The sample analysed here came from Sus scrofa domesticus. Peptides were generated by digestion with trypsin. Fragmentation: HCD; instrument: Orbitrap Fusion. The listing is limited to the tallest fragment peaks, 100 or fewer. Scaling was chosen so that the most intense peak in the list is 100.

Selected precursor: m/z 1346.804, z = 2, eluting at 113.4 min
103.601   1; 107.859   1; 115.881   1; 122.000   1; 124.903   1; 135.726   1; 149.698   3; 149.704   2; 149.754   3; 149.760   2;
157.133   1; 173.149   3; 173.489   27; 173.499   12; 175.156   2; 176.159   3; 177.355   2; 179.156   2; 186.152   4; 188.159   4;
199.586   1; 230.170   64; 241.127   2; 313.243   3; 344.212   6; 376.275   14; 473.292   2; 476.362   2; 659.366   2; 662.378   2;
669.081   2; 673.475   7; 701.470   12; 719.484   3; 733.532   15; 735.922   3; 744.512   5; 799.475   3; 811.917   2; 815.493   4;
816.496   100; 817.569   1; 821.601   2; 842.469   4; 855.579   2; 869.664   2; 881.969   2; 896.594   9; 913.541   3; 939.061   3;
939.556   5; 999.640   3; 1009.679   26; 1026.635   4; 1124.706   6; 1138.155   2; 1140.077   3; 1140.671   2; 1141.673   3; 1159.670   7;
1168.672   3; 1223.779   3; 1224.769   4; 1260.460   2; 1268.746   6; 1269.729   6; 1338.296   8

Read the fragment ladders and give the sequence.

Given a precursor m/z of 1346.804 and a charge of 2+, the neutral mass equals 2691.593 Da.

With water plus a proton (19.018) as the starting point, the y ladder from the C-terminus reads:
y1 376.275: +357.257 = K(+229.16)
y2 733.532: +357.257 = K(+229.16)
y3 896.594: +163.062 = Y
y4 1009.679: +113.085 = L/I
y5 1124.706: +115.027 = D
y6 1223.779: +99.073 = V
Between the last y ion and the whole peptide (MH+): 1468.82 = a gap, not read here

b-ion ladder, read starting at the N-terminus, from a single proton (1.007):
b1 344.212: +343.205 = N with the terminal +229.16
b2 701.470: +357.258 = K(+229.16)
b3 816.496: +115.026 = D
b4 913.541: +97.045 = P
b5 1026.635: +113.094 = L/I
b6 1140.671: +114.036 = N
b7 1269.729: +129.058 = E

b 1269.729 plus y 1223.779 differs from the neutral mass plus two protons by 200.10 = a gap that may be L/I + S, or T + V (this step gives no order)

These singly charged ions give only part of the sequence: (tmt)-NK(tmt)DPLNE<gap 200.10>VDLYK(tmt)K(tmt). Read L as L or I.

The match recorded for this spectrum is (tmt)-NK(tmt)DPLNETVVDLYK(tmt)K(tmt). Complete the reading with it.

TV weighs 200.116, for the gap of 200.10.
The whole peptide comes to 2691.598 Da, against 2691.593 measured.

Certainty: high, 99%
Assigned peaks: 376.275 y1, 733.532 y2, 896.594 y3, 1009.679 y4, 1124.706 y5, 1223.779 y6, 939.061 y12(2+), 344.212 b1, 701.470 b2, 816.496 b3, 913.541 b4, 1026.635 b5, 1140.671 b6, 1269.729 b7, 842.469 b11(2+), 799.475 b3-17, 673.475 a2, 1338.296 prec-17(2+), 473.292 int. K(tmt)D, 230.170 intact tag, 939.556 y12(2+)+i, 1141.673 b6+i